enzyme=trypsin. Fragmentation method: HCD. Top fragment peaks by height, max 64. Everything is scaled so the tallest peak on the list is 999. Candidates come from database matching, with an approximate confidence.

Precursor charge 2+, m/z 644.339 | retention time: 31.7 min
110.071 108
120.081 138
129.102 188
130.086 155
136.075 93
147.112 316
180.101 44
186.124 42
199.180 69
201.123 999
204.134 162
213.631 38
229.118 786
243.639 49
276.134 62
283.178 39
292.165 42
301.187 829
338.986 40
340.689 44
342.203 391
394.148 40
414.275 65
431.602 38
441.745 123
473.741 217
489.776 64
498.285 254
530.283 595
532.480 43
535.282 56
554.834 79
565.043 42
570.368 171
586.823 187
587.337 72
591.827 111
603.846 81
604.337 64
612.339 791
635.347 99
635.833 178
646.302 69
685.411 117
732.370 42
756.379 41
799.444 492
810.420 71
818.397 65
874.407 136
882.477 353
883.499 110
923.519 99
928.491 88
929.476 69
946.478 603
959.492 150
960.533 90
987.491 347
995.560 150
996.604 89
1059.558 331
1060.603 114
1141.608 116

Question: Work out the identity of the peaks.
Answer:
y1	147.112
y2	204.134
y3	301.187
y4	414.275
y5	570.368
y7	799.444
y8	946.478
y8^2+	473.741
y9	1059.558
y9^2+	530.283
y10^2+	586.823
b2	229.118
b3	342.203
b7	874.407
b8	987.491
y1-H2O	129.102
y1-NH3	130.086
y2-H2O	186.124
y3-H2O	283.178
y8-CH4SO	882.477
y8-CH4SO^2+	441.745
y9-CH4SO	995.560
y9-CH4SO^2+	498.285
a2	201.123
a8	959.492
prec-CH4SO^2+	612.339
prec-NH3^2+	635.833

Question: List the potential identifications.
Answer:
- DLLM[+15.9949]NDRLPGK - 0.99

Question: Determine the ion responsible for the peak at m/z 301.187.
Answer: Peak m/z 301.187 -> y3: the last 3 residues (PGK), charge 1+.

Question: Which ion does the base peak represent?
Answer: m/z 201.123 represents a2, namely the first 2 residues (DL), charge 1+, minus CO.

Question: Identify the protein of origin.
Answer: Sister chromatid cohesion protein PDS5 homolog B (PDS5B, Q9NTI5), residues 796 to 806.

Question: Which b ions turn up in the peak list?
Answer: b2, b3, b7 and b8.